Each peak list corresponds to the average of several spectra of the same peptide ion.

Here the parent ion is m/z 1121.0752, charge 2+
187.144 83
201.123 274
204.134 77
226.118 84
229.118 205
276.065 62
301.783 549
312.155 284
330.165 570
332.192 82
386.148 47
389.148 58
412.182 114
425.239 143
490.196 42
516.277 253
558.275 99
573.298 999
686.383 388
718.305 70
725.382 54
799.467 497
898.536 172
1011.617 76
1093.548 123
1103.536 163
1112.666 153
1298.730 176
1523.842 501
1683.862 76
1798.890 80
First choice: DITLDC(+57.02)PQGETLVLLGPSGAGK
P(correct): 0.99
Modifications: carbamidomethylation on C6
Elemental formula: C96H161N25O34S
Share of listed intensity explained: 85%
Protein match: Arginine transport ATP-binding protein ArtP (artP, P0AAF6)
Residues: 20-41
Labelled peaks: [(204.134, "y_2 +GK"), (332.192, "y_4 +GA"), (516.277, "y_6 +PS"), (573.298, "y_7 +G"), (686.383, "y_8 +L"), (799.467, "y_9 +L"), (898.536, "y_10 +V"), (1011.617, "y_11 +L"), (1112.666, "y_12 +T"), (1298.730, "y_14 +GE"), (1523.842, "y_16 +PQ"), (1683.862, "y_17 +C(+57.02)"), (1798.890, "y_18 +D"), (229.118, "b_2 +DI"), (330.165, "b_3 +T"), (558.275, "b_5 +LD"), (718.305, "b_6 +C(+57.02)"), (312.155, "b_3-H2O"), (425.239, "b_4-H2O"), (201.123, "a_2"), (226.118, "int. PQ"), (276.065, "int. DC(+57.02)"), (386.148, "int. C(+57.02)PQ"), (389.148, "int. LDC(+57.02)"), (412.182, "int. PQGE"), (490.196, "int. TLDC(+57.02)")]

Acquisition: The biological source of the sample is Escherichia coli. Fragmentation by HCD.